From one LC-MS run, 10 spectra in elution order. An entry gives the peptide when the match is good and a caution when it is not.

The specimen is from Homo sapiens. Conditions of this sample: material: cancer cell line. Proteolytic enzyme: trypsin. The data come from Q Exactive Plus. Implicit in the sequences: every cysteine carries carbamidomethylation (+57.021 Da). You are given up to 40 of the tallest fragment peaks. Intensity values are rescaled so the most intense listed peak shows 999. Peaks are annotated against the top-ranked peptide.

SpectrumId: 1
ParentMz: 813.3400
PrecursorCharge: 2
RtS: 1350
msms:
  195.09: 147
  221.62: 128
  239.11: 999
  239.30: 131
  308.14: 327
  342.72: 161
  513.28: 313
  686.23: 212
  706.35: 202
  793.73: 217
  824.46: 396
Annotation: 513.28 -> y4; 824.46 -> y7 +PTI; 239.11 -> b2 +TH; 308.14 -> b3-H3PO4
Proposed sequence: THS(+79.97)AGTS(+79.97)PTITHQK [moderate] / THSAGT(+79.97)S(+79.97)PTITHQK [very weak]
Protein's organism: Homo sapiens | Measured neutral mass: 1624.665 Da

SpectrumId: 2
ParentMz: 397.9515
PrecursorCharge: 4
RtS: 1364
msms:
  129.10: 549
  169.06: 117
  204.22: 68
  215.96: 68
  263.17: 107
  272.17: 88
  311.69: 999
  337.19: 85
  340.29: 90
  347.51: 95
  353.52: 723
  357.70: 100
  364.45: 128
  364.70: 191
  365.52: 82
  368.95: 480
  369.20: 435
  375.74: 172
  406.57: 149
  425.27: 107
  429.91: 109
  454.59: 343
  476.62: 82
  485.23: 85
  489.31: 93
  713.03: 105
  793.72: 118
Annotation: 272.17 -> y2 +PR; 263.17 -> y4^2 +PR; 311.69 -> y5^2 +P; 375.74 -> y6^2 +K; 425.27 -> y7^2 +V; 489.31 -> y8^2 +K; 169.06 -> b2-H2O
Proposed sequence: EGS(+79.97)EEKVKPPRPR [very strong]
Precursor mass error: -0.1 ppm | Explained intensity: 29% | Protein's organism: Homo sapiens | Measured neutral mass: 1587.777 Da

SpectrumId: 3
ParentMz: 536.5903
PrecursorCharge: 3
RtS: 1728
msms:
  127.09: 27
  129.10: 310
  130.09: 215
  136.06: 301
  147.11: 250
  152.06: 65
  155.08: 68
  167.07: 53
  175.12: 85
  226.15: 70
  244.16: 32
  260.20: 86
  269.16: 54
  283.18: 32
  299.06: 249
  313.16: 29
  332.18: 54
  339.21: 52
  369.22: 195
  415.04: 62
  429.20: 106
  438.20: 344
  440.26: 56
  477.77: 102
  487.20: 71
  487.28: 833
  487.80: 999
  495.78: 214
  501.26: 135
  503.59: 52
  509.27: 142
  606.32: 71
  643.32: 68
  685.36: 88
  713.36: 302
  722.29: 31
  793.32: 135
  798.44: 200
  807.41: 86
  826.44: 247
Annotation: 175.12 -> y1 +R; 369.22 -> y3 +PP; 440.26 -> y4 +A; 269.16 -> y5^2 +P; 155.08 -> b2 +GP; 283.18 -> b3 +K; 509.27 -> b5 +PE; 606.32 -> b6 +P; 332.18 -> y7-H3PO4^2; 807.41 -> y9-H3PO4; 501.26 -> y11-H3PO4^2; 685.36 -> b7-H2O; 127.09 -> a2
Proposed sequence: GPKPEPPGSGS(+79.97)PAPPR [strong] / GPKPEPPGS(+79.97)GSPAPPR [very weak]
Precursor mass error: -0.9 ppm | Explained intensity: 17% | Protein's organism: Homo sapiens | Measured neutral mass: 1606.749 Da

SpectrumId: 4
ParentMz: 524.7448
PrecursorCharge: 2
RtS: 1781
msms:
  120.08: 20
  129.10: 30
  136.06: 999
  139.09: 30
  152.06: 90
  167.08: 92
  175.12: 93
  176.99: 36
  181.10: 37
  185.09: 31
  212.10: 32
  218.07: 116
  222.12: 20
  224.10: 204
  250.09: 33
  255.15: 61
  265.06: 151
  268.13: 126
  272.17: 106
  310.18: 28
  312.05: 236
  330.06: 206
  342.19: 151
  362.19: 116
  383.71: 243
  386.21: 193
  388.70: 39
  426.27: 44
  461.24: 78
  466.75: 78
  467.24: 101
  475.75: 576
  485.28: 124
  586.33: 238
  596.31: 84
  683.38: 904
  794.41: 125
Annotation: 175.12 -> y1 +R; 272.17 -> y2 +P; 386.21 -> y3 +N; 485.28 -> y4 +V; 586.33 -> y5 +T; 683.38 -> y6 +P; 342.19 -> y6^2; 265.06 -> b2 +S(+79.97)P; 255.15 -> y2-NH3; 383.71 -> y7-H2O^2; 167.08 -> b2-H3PO4; 268.13 -> b3-H3PO4; 475.75 -> parent-H3PO4^2; 212.10 -> internal NP
Proposed sequence: S(+79.97)PTPTVNPR [moderate] / SPT(+79.97)PTVNPR [very weak]
Protein's organism: Homo sapiens | Measured neutral mass: 1047.475 Da

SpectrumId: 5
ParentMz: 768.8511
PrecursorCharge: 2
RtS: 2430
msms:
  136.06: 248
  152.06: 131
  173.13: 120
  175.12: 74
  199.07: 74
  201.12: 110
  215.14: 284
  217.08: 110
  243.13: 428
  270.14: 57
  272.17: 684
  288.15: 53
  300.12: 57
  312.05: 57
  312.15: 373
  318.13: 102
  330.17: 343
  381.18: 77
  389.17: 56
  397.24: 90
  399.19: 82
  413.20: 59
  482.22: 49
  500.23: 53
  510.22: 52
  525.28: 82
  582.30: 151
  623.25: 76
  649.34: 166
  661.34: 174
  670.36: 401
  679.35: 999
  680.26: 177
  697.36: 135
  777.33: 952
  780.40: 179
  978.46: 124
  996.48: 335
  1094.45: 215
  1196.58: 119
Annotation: 175.12 -> y1 +R; 272.17 -> y2 +P; 777.33 -> y7; 389.17 -> y7^2; 1094.45 -> y10 +SET; 243.13 -> b2 +LE; 330.17 -> b3 +S; 525.28 -> y5-H3PO4; 582.30 -> y6-H3PO4; 679.35 -> y7-H3PO4; 780.40 -> y8-H3PO4; 996.48 -> y10-H3PO4; 1196.58 -> y12-H3PO4; 312.15 -> b3-H2O; 215.14 -> a2; 173.13 -> internal SL-CO; 199.07 -> internal ES-H2O; 201.12 -> internal SL; 217.08 -> internal ES; 270.14 -> internal SLS-H2O; 288.15 -> internal SLS; 300.12 -> internal SET-H2O; 318.13 -> internal SET
Proposed sequence: LESLSETPGPSS(+79.97)PR [strong] / LESLSETPGPS(+79.97)SPR [very weak]
Precursor mass error: +0.5 ppm | Explained intensity: 74% | Protein's organism: Homo sapiens | Measured neutral mass: 1535.688 Da

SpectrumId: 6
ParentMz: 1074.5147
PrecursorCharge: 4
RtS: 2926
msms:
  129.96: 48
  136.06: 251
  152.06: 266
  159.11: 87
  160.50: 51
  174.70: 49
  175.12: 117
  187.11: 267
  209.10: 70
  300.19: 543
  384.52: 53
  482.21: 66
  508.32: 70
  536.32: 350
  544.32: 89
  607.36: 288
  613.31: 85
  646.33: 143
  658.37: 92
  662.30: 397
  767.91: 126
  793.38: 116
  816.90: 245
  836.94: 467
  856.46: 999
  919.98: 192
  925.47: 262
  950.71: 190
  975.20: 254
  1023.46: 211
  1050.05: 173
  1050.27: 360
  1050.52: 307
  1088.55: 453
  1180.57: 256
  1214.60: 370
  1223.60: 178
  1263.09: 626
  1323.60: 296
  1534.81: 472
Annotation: 175.12 -> y1 +R; 544.32 -> y4 +QQL; 658.37 -> y5 +N; 856.46 -> y7 +PT; 1023.46 -> y8 +S(+79.97); 1323.60 -> y10 +HY; 662.30 -> y10^2; 816.90 -> y13^2 +PVI; 187.11 -> b2 +SV; 300.19 -> b3 +L; 536.32 -> b5 +VH; 607.36 -> b6 +A; 836.94 -> b17^2; 925.47 -> y8-H3PO4; 1088.55 -> y9-H3PO4; 613.31 -> y10-H3PO4^2; 1534.81 -> y13-H3PO4; 767.91 -> y13-H3PO4^2; 1263.09 -> y22-H3PO4^2; 646.33 -> b14-H2O^2; 919.98 -> b19-H3PO4^2; 1180.57 -> b23-NH3^2; 159.11 -> a2; 508.32 -> a5; 209.10 -> internal HA
Proposed sequence: SVLVHAGSQGQSSALLHPS(+79.97)PTNQQASPVIHYS(+79.97)PTNQQLR [moderate] / SVLVHAGSQGQSSALLHPSPTNQQAS(+79.97)PVIHYS(+79.97)PTNQQLR [very weak]
Measured neutral mass: 4294.030 Da

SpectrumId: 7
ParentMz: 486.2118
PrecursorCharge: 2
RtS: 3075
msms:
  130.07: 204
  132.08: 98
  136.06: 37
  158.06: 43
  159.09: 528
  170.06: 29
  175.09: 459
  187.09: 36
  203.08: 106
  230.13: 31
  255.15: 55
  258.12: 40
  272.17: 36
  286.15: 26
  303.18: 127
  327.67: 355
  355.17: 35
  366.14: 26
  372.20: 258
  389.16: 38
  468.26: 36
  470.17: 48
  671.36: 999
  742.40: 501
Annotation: 303.18 -> y2 +QR; 470.17 -> y3 +S(+79.97); 203.08 -> b2 +MA; 389.16 -> b3 +W; 286.15 -> y2-NH3; 372.20 -> y3-H3PO4; 671.36 -> y5-H3PO4; 742.40 -> y6-H3PO4; 175.09 -> a2; 230.13 -> internal AW-CO; 258.12 -> internal AW; 159.09 -> imm W
Proposed sequence: MAWLS(+79.97)QR [very strong]
Precursor mass error: -0.6 ppm | Explained intensity: 76% | Protein's organism: Homo sapiens | Measured neutral mass: 970.409 Da

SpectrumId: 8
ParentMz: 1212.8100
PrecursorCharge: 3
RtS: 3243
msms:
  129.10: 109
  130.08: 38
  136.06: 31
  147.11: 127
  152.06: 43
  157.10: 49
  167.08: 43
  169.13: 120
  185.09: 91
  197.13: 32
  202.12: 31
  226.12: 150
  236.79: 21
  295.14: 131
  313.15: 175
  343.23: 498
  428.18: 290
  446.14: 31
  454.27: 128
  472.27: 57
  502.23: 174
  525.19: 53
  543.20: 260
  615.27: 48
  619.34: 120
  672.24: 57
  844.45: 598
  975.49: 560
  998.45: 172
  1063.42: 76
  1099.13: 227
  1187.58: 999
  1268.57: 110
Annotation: 147.11 -> y1 +K; 343.23 -> y3 +PV; 472.27 -> y4 +E; 619.34 -> y5 +F; 844.45 -> y7 +PQ; 975.49 -> y8 +M; 1187.58 -> y10 +PD; 226.12 -> b3 +GAP; 313.15 -> b4 +S; 129.10 -> y1-H2O; 130.08 -> y1-NH3; 454.27 -> y4-H2O; 295.14 -> b4-H2O; 157.10 -> internal PS-CO; 167.08 -> internal PS-H2O; 169.13 -> internal PV-CO; 185.09 -> internal PS; 197.13 -> internal PV; 428.18 -> internal PSQD; 502.23 -> internal PQFE; 543.20 -> internal PSQDD; 672.24 -> internal PSQDDE
Proposed sequence: GAPSQDDESGGIEDS(+79.97)PDRGACST(+79.97)PDMPQFEPVK [very weak] / GAPSQDDESGGIEDS(+79.97)PDRGACS(+79.97)TPDMPQFEPVK [very weak] / GAPSQDDES(+79.97)GGIEDS(+79.97)PDRGACSTPDMPQFEPVK [very weak] / GAPSQDDES(+79.97)GGIEDSPDRGACST(+79.97)PDMPQFEPVK [very weak]
Measured neutral mass: 3635.408 Da

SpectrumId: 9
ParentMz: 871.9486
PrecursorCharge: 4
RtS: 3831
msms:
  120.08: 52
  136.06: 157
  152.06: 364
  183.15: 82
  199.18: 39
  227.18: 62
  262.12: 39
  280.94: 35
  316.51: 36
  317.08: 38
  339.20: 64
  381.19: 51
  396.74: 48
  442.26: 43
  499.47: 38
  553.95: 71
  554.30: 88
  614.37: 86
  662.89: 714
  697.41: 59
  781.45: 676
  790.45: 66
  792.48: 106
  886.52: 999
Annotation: 792.48 -> y7; 396.74 -> y7^2; 614.37 -> y11^2; 662.89 -> y12^2 +P; 442.26 -> y12^3; 553.95 -> y15^3 +PAS(+79.97); 227.18 -> b2 +IL; 697.41 -> y13-H3PO4^2; 781.45 -> y15-H3PO4^2; 886.52 -> y17-H3PO4^2; 199.18 -> a2; 339.20 -> internal PLQ; 554.30 -> internal PQQSL
Proposed sequence: ILEGPQQSLSGS(+79.97)PLQPIPAS(+79.97)PPPQIPPGLRPR [very weak] / ILEGPQQS(+79.97)LSGSPLQPIPAS(+79.97)PPPQIPPGLRPR [very weak] / ILEGPQQSLS(+79.97)GSPLQPIPAS(+79.97)PPPQIPPGLRPR [very weak]
Measured neutral mass: 3483.765 Da

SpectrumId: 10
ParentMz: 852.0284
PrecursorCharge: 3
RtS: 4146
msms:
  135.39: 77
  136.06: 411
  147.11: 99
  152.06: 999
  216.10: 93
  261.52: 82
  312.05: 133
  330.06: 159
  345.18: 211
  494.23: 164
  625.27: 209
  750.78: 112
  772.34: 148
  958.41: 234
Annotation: 147.11 -> y1 +K; 494.23 -> y4 +SEM; 625.27 -> y5 +M; 772.34 -> y6 +F; 958.41 -> y8 +DA
Proposed sequence: ASSQVLSES(+79.97)PSQDSLDAFMSEMK [very weak] / ASS(+79.97)QVLSESPSQDSLDAFMSEMK [very weak] / ASSQVLSESPS(+79.97)QDSLDAFMSEMK [very weak] / ASSQVLS(+79.97)ESPSQDSLDAFMSEMK [very weak]
Measured neutral mass: 2553.063 Da